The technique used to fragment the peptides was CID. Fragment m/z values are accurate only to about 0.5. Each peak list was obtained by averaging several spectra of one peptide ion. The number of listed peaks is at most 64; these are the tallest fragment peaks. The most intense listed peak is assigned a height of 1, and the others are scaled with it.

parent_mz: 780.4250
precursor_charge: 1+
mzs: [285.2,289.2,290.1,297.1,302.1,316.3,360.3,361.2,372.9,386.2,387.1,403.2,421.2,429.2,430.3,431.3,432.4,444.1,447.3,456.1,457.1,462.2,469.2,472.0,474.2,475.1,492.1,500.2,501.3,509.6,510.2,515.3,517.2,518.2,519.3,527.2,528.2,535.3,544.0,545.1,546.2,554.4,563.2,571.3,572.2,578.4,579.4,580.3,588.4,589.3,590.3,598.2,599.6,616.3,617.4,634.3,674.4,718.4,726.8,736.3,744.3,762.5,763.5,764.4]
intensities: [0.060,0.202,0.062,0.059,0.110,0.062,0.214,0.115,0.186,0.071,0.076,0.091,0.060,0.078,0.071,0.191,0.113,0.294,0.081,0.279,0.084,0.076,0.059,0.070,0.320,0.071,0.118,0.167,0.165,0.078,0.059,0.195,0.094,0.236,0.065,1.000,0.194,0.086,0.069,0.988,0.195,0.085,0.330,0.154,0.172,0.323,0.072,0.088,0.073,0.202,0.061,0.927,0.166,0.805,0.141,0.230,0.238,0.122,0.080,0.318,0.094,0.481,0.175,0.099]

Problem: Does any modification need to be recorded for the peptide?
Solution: No.

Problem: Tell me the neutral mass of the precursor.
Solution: It comes to 779.418 Da, via (m/z − 1.00728) × 1.

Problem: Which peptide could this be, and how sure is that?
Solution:
#1 TTFAAAAK [99%]

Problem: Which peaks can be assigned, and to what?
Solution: 289.2 y3; 360.3 y4; 403.2 b4-H2O; 431.3 y5; 474.2 b5-H2O; 475.1 b5-H2O isotope; 535.3 a6; 563.2 b6; 578.4 y6; 579.4 y6 isotope; 616.3 b7-H2O; 617.4 b7-H2O isotope; 634.3 b7; 762.5 precursor-H2O

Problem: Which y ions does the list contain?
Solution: y3, y4, y5 and y6.

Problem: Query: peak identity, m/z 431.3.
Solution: What appears at m/z 431.3 is y5, namely the last 5 residues (AAAAK), charge 1+.

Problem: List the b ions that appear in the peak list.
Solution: b6 and b7.